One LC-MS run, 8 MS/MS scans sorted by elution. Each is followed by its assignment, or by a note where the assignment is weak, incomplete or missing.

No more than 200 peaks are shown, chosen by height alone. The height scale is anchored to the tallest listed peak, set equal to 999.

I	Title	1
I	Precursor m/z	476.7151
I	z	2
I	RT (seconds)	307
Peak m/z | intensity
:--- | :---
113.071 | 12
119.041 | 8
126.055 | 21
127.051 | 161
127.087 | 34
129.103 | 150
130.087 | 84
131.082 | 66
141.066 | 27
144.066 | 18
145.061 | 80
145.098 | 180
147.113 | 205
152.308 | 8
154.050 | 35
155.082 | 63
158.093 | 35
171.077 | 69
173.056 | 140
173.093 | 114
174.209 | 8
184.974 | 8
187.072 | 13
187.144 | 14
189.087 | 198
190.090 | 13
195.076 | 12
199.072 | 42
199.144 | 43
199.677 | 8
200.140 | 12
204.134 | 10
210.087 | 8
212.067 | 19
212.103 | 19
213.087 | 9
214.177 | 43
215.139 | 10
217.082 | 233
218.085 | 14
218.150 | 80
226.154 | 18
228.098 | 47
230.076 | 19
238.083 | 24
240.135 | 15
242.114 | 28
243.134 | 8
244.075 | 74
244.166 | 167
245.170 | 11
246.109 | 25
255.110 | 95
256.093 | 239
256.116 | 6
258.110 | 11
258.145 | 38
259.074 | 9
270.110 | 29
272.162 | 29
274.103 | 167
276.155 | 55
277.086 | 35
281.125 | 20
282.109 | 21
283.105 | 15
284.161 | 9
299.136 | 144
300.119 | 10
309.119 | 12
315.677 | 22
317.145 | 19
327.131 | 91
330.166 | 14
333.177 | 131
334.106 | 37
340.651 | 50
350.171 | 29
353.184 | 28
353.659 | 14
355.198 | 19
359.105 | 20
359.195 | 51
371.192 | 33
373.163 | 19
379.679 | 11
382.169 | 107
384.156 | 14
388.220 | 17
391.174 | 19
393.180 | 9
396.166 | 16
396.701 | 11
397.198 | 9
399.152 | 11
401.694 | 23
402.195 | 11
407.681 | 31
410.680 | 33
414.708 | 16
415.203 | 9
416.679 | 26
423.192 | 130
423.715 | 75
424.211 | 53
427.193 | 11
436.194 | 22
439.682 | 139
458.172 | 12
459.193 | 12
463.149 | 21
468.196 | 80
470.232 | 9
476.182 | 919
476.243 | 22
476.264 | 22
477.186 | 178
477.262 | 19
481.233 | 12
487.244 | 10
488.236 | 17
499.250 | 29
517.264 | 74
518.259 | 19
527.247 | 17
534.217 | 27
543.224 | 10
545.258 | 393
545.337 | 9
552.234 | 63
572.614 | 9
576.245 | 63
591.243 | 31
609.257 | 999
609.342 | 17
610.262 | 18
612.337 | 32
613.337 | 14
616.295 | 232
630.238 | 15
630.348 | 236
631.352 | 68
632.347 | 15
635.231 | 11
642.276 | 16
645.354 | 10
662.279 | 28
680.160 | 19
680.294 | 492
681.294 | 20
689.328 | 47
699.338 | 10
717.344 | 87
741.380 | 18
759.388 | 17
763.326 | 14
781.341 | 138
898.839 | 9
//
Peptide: unknown
Neutral mass: 951.416 Da
Several fragments fit a peptide of similar m/z: GDTAGEM[+15.9949]EK, charge 2, m/z 477.20; its peaks: y1 147.113, b2 173.056, b3 274.103, y2 276.155, y3 423.192, y4 552.234, y5 609.257, y6 680.294, y7 781.341

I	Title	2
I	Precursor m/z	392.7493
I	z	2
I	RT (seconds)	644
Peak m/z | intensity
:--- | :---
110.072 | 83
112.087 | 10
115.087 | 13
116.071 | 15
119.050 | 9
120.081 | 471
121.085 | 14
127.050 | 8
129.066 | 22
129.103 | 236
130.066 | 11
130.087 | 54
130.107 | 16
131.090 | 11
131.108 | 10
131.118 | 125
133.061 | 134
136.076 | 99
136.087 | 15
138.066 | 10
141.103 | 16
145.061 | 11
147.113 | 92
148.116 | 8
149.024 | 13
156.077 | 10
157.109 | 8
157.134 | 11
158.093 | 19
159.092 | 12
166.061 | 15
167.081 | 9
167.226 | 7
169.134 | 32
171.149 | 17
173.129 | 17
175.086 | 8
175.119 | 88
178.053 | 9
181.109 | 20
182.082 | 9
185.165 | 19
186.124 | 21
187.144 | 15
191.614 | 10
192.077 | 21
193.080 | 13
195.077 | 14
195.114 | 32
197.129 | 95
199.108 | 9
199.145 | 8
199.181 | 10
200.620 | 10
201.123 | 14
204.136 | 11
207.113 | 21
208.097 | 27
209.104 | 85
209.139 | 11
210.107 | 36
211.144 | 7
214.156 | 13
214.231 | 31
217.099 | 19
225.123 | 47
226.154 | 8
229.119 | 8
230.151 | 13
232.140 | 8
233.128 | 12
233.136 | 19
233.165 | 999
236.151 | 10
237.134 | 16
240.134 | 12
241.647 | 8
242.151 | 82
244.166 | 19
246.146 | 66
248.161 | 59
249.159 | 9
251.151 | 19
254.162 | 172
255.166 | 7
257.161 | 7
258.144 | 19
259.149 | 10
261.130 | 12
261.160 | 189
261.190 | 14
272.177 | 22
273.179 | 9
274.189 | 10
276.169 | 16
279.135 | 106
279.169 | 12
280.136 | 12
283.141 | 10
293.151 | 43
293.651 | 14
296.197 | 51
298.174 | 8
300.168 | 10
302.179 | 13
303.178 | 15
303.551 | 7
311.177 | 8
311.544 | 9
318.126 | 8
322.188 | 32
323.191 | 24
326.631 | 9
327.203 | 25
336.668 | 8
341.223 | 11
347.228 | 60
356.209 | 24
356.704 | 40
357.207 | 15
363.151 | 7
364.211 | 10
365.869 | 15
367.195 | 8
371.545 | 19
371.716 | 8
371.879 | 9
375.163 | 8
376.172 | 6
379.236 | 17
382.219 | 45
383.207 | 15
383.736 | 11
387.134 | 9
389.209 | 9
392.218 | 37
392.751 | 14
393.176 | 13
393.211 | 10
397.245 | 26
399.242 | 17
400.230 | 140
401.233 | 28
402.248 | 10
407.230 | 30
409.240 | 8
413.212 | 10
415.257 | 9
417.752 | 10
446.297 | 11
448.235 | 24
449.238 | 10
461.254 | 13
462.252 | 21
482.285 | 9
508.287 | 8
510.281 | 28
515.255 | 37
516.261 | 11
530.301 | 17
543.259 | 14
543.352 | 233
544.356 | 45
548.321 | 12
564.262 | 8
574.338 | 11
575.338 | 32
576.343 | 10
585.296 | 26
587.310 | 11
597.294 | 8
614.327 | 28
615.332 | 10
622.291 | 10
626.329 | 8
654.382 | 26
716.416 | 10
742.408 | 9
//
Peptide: LQPVVTK
Estimated confidence: 85%
PTMs: none
Monoisotopic mass: 783.4854 Da
Intensity explained: 18%
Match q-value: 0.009
Organism: Danio rerio
Neutral mass: 783.484 Da
Stretches of unproven order: L1-Q2
Fragment ions:
| m/z | ion |
|---|---|
| 147.113 | y1 |
| 248.161 | y2 |
| 347.228 | y3 |
| 446.297 | y4 |
| 543.352 | y5 |
| 272.177 | y5^2+ |
| 242.151 | b2 |
| 129.103 | y1-H2O |
| 130.087 | y1-NH3 |
| 230.151 | y2-H2O |
| 654.382 | y6-NH3 |
| 327.203 | y6-H2O^2+ |
| 225.123 | b2-NH3 |
| 214.156 | a2 |
| 392.751 | p^2+ |
| 130.107 | y1-H2O iso1 |
| 131.090 | y1-NH3 iso1 |
| 148.116 | y1 iso1 |
| 544.356 | y5 iso1 |

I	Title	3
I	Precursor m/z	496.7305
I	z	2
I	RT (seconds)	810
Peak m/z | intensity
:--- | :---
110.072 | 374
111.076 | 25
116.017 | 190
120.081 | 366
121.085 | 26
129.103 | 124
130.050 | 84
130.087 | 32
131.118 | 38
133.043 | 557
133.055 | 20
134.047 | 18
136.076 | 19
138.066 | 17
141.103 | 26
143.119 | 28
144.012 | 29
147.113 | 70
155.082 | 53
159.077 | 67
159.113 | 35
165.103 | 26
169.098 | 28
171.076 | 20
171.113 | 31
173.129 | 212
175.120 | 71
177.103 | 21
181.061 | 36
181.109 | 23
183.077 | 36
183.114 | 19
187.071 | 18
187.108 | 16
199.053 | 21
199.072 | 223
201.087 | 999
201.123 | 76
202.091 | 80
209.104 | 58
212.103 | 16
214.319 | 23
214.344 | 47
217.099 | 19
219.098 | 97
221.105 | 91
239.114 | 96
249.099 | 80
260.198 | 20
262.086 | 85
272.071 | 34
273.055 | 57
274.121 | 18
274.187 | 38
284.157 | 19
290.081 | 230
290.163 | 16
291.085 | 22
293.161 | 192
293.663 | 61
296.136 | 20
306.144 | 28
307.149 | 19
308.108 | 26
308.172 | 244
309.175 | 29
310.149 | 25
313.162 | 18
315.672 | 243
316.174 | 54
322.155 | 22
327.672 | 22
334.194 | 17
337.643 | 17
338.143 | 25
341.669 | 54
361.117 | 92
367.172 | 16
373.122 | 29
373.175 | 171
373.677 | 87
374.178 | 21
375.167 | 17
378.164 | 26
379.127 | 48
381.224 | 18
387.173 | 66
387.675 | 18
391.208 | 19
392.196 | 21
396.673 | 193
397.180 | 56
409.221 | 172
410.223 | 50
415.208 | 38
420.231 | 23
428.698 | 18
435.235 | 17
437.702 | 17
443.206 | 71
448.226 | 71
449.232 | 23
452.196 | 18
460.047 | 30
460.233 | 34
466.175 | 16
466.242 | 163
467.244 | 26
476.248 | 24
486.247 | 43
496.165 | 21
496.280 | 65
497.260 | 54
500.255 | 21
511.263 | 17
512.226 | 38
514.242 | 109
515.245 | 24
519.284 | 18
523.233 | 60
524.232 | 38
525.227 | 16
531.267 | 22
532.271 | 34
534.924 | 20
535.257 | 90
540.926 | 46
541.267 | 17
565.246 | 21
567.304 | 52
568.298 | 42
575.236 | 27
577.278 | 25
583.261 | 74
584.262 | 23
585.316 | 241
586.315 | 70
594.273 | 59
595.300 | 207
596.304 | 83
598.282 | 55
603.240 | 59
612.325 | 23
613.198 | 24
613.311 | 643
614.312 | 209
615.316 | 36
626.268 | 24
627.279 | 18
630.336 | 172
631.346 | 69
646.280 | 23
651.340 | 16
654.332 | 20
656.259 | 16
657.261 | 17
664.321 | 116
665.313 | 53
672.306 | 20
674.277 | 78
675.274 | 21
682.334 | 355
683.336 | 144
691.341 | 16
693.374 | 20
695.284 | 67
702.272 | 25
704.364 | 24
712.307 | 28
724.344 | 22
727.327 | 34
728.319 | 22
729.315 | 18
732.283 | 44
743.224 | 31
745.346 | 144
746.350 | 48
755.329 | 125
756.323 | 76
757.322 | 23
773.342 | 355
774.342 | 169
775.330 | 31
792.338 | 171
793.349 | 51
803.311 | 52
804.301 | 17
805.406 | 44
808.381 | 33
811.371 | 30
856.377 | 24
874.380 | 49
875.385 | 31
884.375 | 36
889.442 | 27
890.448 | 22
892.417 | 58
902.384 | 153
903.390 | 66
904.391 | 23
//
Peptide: unassigned
Neutral mass: 991.446 Da

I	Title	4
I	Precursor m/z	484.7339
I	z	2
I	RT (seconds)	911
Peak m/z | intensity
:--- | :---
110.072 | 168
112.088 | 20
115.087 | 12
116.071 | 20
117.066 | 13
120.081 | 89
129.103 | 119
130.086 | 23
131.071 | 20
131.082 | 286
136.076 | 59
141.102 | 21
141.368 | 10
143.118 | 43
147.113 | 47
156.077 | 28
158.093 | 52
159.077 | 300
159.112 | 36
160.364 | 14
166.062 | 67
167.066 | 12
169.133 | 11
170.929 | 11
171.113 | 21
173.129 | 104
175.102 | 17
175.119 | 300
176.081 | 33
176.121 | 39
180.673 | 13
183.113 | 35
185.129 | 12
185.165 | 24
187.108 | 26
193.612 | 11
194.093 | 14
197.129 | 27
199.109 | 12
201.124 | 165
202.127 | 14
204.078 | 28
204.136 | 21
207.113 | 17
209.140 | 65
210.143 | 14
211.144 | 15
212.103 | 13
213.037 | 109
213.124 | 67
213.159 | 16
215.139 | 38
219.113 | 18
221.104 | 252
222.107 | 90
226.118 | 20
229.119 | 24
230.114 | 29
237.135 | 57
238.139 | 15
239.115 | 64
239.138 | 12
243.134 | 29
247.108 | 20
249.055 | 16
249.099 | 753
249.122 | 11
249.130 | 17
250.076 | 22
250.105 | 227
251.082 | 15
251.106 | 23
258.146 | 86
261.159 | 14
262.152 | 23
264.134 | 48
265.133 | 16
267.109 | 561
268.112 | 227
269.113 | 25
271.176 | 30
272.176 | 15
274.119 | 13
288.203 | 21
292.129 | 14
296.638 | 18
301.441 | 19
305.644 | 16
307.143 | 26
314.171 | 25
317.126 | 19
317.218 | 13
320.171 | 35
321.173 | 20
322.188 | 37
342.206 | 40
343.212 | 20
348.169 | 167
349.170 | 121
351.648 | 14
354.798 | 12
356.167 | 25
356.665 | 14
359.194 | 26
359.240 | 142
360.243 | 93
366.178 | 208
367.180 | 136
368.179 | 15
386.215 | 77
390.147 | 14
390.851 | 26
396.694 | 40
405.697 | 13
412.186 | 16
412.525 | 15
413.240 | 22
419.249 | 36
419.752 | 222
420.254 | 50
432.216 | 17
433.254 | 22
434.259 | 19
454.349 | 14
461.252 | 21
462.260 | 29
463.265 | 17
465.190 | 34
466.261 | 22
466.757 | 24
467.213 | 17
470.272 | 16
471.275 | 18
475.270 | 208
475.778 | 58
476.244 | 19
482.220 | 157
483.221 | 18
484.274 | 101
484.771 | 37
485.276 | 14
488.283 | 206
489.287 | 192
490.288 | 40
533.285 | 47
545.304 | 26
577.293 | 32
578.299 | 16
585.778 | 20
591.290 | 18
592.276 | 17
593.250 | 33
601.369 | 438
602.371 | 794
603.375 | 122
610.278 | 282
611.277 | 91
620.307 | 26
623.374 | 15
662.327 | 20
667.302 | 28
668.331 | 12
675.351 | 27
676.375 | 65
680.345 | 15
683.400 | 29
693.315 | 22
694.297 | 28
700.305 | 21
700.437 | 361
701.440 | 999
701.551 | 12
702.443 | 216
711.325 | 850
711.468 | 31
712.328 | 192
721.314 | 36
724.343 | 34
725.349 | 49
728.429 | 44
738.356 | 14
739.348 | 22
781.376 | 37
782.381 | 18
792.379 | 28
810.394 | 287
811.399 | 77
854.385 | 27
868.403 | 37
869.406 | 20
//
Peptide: SAVTQC[+57.0215]FR
Estimated confidence: 95%
PTMs: carbamidomethylation on C6
Monoisotopic mass: 967.4546 Da
Intensity explained: 24%
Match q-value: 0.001
Organism: Danio rerio
Neutral mass: 967.453 Da
Stretches of unproven order: S1-A2
Fragment ions:
| m/z | ion |
|---|---|
| 175.119 | y1 |
| 322.188 | y2 |
| 482.220 | y3 |
| 610.278 | y4 |
| 305.644 | y4^2+ |
| 711.325 | y5 |
| 356.167 | y5^2+ |
| 810.394 | y6 |
| 405.697 | y6^2+ |
| 159.077 | b2 |
| 258.146 | b3 |
| 359.194 | b4 |
| 158.093 | y1-NH3 |
| 465.190 | y3-NH3 |
| 593.250 | y4-NH3 |
| 693.315 | y5-H2O |
| 694.297 | y5-NH3 |
| 792.379 | y6-H2O |
| 396.694 | y6-H2O^2+ |
| 432.216 | y7-H2O^2+ |
| 131.082 | a2 |
| 390.147 | internal TQC[+57.0215] |
| 112.088 | imm R-NH3 |
| 120.081 | imm F |
| 176.121 | y1 iso1 |
| 356.665 | y5^2+ iso1 |
| 483.221 | y3 iso1 |
| 611.277 | y4 iso1 |
| 712.328 | y5 iso1 |
| 811.399 | y6 iso1 |

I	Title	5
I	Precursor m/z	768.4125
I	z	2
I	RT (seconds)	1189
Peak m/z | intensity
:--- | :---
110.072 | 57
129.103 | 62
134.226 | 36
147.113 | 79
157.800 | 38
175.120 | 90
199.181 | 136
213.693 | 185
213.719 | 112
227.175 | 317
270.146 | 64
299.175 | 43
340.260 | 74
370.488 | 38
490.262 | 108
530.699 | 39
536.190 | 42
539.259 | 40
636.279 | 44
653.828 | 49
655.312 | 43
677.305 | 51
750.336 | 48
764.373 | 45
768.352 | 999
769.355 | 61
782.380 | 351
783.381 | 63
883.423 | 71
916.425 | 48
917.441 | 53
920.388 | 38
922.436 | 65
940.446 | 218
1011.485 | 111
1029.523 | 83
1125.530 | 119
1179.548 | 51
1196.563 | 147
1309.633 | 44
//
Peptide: ILLTAPSQGVEDHR
Estimated confidence: 50%
Neutral mass: 1534.810 Da
Fragment ions:
| m/z | ion |
|---|---|
| 175.120 | y1 |
| 655.312 | y5 |
| 1196.563 | y11 |
| 1309.633 | y12 |
| 227.175 | b2 |
| 340.260 | b3 |
| 539.259 | y10-H2O^2+ |
| 1179.548 | y11-NH3 |
| 199.181 | a2 |
| 270.146 | internal TAP |
| 110.072 | imm H |

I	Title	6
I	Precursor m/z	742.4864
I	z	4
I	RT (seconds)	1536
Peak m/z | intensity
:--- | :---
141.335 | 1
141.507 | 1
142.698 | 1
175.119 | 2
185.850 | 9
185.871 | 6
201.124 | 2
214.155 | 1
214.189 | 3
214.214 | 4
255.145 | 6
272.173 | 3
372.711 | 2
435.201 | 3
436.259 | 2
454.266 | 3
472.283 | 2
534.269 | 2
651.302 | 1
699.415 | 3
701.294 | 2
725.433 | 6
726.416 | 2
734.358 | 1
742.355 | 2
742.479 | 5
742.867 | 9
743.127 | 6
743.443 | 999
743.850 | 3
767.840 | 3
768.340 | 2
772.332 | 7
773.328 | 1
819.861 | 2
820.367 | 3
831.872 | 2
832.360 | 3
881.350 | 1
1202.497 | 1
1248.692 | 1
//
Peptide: unassigned
Neutral mass: 2965.916 Da

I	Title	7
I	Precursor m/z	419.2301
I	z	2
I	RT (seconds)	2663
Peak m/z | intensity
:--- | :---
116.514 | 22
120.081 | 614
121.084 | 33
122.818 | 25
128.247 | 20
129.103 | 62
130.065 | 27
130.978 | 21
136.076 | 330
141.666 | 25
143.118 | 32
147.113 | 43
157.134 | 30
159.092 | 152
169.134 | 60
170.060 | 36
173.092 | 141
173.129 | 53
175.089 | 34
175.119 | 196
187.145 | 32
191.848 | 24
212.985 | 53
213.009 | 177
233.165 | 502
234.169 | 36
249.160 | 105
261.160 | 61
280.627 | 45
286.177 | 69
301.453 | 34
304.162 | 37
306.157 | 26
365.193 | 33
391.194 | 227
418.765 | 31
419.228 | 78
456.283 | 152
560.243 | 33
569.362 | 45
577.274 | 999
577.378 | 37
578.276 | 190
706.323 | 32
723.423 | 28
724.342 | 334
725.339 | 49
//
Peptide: unknown
Neutral mass: 836.446 Da

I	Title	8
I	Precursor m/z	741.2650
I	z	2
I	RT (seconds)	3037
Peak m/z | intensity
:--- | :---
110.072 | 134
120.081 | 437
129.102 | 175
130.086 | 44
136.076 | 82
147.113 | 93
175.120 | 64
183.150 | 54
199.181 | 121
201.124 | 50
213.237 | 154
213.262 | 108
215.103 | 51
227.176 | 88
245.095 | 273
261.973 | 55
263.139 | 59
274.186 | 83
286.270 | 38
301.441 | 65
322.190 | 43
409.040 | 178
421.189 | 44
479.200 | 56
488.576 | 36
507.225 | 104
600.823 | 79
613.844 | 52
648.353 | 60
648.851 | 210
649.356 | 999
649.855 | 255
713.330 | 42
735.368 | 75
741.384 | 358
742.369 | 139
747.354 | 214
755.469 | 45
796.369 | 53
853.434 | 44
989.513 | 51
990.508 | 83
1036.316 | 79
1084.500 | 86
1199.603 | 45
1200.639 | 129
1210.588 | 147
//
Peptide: none found
Neutral mass: 1480.515 Da

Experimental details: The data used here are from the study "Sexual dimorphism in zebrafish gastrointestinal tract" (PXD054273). The sample material stems from Danio rerio. Experimental condition: material: gastrointestinal tract. Cleavage enzyme: trypsin. Instrument = Q Exactive HF; fragmentation = HCD.